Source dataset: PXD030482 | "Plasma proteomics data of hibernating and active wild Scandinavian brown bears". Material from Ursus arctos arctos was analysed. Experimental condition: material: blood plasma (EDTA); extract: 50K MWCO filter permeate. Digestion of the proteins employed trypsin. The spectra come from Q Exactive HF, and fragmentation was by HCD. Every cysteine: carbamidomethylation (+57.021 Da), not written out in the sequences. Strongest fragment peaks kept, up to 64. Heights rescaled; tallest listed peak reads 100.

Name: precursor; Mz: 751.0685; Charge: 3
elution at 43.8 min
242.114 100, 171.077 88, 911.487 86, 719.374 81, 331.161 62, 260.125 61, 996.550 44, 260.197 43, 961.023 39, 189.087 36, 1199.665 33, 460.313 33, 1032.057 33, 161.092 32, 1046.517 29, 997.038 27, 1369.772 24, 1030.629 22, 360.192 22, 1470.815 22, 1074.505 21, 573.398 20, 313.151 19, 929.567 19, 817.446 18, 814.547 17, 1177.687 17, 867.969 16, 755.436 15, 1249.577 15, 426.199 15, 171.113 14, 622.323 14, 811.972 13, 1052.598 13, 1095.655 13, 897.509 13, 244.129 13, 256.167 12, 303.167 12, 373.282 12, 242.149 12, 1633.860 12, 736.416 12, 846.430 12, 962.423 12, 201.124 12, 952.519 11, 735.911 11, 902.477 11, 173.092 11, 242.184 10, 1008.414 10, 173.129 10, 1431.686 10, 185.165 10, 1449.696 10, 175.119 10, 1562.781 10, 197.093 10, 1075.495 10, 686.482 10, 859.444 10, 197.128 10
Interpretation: no confident match